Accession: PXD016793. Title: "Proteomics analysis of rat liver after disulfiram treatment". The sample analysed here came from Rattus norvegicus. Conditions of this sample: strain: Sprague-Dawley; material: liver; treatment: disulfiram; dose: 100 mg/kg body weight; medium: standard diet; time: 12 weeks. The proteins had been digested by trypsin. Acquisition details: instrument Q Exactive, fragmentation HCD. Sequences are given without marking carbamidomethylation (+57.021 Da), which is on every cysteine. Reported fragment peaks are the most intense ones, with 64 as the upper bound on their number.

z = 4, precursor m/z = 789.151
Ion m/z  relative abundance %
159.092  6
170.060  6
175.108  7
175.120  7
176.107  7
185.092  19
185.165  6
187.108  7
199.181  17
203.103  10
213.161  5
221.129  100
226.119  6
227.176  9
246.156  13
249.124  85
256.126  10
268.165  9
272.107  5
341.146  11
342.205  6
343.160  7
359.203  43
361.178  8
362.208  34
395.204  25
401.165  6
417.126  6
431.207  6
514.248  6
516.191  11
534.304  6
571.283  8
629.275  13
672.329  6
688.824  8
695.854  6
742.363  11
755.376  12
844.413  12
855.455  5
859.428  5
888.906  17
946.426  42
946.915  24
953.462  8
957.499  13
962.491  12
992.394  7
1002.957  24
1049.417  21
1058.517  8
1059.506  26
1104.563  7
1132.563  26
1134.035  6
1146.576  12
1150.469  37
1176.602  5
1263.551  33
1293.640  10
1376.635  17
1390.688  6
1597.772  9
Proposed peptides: {"TTASMVSVLPQDPTKPCVHFLTATPDPSR": 0.90}
Modifications: only the fixed ones
Share of listed intensity explained: 29%
Bond coverage: 12 of 28
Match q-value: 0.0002
From protein: Secernin-2 (Scrn2, Q6AYR8)
Location: 285-313
Fragment ions: y1 (175.120), y3 (359.203), y5 (571.283), y6 (672.329), y8 (844.413), y9 (957.499), y10 (1104.563), y14 (1597.772), y17++ (962.491), y20++ (1132.563), y20+++ (755.376), b2 (203.103), b4 (361.178), y13-NH3++ (742.363), b2-H2O (185.092), b3-H2O (256.126), b4-H2O (343.160), b21-H2O++ (1146.576), a2 (175.108), int(PQD) (341.146), int(FLT) (362.208)
Probably mixed in: WPFSLSEQQLDAR, 2+, precursor 788.89. Ions: y2 (246.156), b3 (431.207), y7 (859.428), y11 (1293.640), y12 (1390.688)